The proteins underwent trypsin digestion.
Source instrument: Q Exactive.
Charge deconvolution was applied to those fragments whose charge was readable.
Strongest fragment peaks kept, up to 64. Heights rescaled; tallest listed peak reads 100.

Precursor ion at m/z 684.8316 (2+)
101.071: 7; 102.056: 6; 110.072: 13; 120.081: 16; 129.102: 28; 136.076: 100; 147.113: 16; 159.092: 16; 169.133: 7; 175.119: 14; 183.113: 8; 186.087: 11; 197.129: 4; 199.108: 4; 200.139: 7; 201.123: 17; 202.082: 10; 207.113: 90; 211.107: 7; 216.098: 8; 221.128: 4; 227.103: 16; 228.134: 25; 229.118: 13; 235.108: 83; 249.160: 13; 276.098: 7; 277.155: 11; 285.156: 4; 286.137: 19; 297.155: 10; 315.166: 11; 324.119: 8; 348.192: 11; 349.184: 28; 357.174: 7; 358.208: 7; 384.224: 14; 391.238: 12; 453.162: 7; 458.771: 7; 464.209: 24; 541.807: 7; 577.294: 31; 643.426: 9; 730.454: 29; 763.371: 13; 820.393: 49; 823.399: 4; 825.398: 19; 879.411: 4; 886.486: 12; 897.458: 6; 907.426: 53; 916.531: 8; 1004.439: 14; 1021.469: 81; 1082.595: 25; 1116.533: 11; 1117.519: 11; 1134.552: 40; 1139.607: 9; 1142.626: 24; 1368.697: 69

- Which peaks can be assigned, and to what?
  175.119 y1 +R, 349.184 y3 +SS, 464.209 y4 +D, 577.294 y5 +L, 763.371 y6 +W, 820.393 y7 +G, 907.426 y8 +S, 1021.469 y9 +N, 1134.552 y10 +L, 235.108 b2 +AY, 348.192 b3 +L, 1004.439 y9-NH3, 1116.533 y10-H2O, 1117.519 y10-NH3, 207.113 a2, 200.139 internal-LN-CO, 201.123 internal-LD-CO, 202.082 internal-NS, 228.134 internal-LN, 229.118 internal-LD, 249.160 internal-YL-CO, 277.155 internal-YL, 297.155 internal-LNS-H2O, 315.166 internal-LNS, 136.076 imm. Y, 159.092 imm. W

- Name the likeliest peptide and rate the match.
  - AYLNSGWLDSSR, 0.99

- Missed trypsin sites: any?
  No missed cleavages.

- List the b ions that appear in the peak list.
  b2 and b3.